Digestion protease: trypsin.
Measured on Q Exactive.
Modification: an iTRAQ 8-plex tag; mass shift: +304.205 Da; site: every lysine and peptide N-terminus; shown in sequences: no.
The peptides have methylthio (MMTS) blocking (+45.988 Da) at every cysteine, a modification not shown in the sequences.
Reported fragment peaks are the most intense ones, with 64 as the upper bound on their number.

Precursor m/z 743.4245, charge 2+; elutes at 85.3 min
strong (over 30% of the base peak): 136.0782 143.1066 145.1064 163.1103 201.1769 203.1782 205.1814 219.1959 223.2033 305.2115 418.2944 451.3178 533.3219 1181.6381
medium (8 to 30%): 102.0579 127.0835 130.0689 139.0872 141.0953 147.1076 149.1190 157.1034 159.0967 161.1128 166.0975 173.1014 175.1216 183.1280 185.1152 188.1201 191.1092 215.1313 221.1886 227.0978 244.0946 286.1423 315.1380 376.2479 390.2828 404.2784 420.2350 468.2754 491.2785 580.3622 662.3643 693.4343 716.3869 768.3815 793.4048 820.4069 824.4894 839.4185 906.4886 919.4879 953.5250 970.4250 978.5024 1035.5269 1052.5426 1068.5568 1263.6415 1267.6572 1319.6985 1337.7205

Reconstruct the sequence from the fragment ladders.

For the precursor at m/z 743.4245 in charge state 2+, the neutral mass is 1484.834 Da.

Series: y; read from: C-terminus; start: water plus a proton (19.018):
y1 451.3178: +432.3000 = K(+304.21)
y2 580.3622: +129.0444 = E
y3 693.4343: +113.0721 = L/I
y4 824.4894: +131.0551 = M
y5 953.5250: +129.0356 = E
y6 1068.5568: +115.0318 = D
How far from the last y ion to MH+? 417.28 = L/I with the terminal +304.21

The b series goes from the N-terminus, and its starting value is a proton (1.007):
b1 418.2944: +417.2871 = L/I with the terminal +304.21
b2 533.3219: +115.0275 = D
b3 662.3643: +129.0424 = E
b4 793.4048: +131.0405 = M
b5 906.4886: +113.0838 = L/I
b6 1035.5269: +129.0383 = E
Last b ion to MH+ minus water: 432.30 = K(+304.21)

Peptide match LDEMLEK; calc. mass 1484.837 Da. These steps cannot tell L from I.

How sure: very likely, 95%
What each peak is: 451.32 -> y1, 418.29 -> b1, 305.21 -> intact tag, 533.32 -> b2, 1035.53 -> b6, 793.40 -> b4, 662.36 -> b3, 953.53 -> y5, 906.49 -> b5, 580.36 -> y2, 824.49 -> y4, 693.43 -> y3, 1068.56 -> y6